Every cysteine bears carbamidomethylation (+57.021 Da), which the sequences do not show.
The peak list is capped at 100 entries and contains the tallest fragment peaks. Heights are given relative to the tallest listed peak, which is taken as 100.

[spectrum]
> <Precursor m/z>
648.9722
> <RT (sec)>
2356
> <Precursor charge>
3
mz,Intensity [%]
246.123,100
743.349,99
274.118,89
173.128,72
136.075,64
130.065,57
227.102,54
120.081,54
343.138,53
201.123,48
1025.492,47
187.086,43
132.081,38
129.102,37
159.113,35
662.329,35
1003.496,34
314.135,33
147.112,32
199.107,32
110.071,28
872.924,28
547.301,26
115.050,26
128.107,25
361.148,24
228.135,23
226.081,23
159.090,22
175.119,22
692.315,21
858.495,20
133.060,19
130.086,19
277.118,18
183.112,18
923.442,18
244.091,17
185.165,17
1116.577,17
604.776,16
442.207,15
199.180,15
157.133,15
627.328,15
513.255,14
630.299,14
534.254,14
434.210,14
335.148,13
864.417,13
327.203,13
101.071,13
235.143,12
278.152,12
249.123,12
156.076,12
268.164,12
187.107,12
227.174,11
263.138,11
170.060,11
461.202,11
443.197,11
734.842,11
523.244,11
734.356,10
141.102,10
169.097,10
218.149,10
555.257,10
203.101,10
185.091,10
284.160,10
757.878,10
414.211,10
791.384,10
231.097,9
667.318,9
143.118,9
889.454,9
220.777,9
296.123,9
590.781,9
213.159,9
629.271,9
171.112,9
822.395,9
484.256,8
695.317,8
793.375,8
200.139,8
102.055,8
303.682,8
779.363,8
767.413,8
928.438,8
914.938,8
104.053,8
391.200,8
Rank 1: SWSVPESFPHVHNYMK [very high]
Modifications: none | Formula: C90H125N23O24S | Mass error: -2.1 ppm
Annotation: 102.055 = imm(E); 104.053 = imm(M); 110.071 = imm(H); 120.081 = imm(F); 129.102 = y1-H2O; 130.086 = y1-NH3; 136.075 = imm(Y); 147.112 = y1; 159.090 = imm(W); 246.123 = a2; 274.118 = b2; 278.152 = y2; 284.160 = internal SVP; 296.123 = internal PES-H2O; 314.135 = internal PES; 343.138 = b3-H2O; 361.148 = b3; 442.207 = b4-H2O; 461.202 = internal PESF; 513.255 = y8²⁺; 555.257 = y4; 630.299 = y10²⁺; 692.315 = y5; 695.317 = internal PESFPH; 734.842 = y12-NH3²⁺; 743.349 = y12²⁺; 791.384 = y6; 928.438 = y7; 1025.492 = y8
Probable second peptide in the scan: VTTEFNHINNLDLVCR, 3+, precursor 648.99. Ions: 175.119 = y1; 201.123 = b2; 335.148 = y2; 547.301 = y4; 662.329 = y5; 889.454 = y7; 1003.496 = y8; 1116.577 = y9

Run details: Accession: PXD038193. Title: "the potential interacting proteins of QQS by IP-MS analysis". The sample was prepared from Arabidopsis thaliana. Recorded for this sample: material: anthers; time: flower stage 12-15; genotype: wild type; extract: anti-FLAG immunoprecipitation. Protease: trypsin. The fragmentation method was HCD, and the measurements were made on LTQ.